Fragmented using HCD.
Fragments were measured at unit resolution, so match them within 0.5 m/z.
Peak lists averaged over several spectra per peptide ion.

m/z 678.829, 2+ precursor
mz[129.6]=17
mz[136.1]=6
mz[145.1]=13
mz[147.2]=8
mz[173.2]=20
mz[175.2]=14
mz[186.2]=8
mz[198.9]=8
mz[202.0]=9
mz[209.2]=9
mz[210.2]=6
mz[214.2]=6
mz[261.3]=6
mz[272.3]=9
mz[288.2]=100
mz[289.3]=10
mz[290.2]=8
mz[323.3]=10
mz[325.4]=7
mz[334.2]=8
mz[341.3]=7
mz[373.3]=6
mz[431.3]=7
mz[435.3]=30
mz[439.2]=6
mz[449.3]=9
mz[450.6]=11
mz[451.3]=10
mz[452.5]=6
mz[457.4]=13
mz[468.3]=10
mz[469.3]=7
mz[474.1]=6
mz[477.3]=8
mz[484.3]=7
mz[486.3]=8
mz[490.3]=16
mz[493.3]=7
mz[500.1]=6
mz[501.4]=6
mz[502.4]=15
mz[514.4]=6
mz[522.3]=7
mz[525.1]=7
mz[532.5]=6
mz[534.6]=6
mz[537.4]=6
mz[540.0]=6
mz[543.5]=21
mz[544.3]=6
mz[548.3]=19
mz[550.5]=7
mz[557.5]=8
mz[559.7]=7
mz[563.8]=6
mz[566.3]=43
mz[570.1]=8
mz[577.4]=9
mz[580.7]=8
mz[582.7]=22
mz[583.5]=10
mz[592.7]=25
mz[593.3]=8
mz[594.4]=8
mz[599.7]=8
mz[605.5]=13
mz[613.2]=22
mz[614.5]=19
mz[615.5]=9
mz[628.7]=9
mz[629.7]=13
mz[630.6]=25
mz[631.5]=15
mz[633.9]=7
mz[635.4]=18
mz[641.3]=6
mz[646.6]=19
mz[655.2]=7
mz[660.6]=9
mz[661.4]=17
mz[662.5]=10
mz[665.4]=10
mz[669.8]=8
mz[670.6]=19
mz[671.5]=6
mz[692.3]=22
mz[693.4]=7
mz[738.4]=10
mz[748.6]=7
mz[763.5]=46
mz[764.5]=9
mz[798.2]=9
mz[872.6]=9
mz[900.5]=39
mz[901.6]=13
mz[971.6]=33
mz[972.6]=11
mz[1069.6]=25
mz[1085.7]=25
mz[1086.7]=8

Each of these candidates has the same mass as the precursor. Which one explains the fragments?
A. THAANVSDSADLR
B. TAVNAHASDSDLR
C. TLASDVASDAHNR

Option B.

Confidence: almost certain
Fragment annotation: a2+ = 145.1, b2+ = 173.2, y1+ = 175.2, b3+ = 272.3, y2+ = 288.2, b5-H2O+ = 439.2, b5+ = 457.4, y9++ = 486.3, y4+ = 490.3, y10++ = 543.5, b6-NH3+ = 577.4, b6+ = 594.4, y5+ = 605.5, b7+ = 665.4, y6+ = 692.3, y6+ isotope = 693.4, y7+ = 763.5, y7+ isotope = 764.5, y8+ = 900.5, y8+ isotope = 901.6, y9+ = 971.6, y9+ isotope = 972.6, b11+ = 1069.6, y10+ = 1085.7, y10+ isotope = 1086.7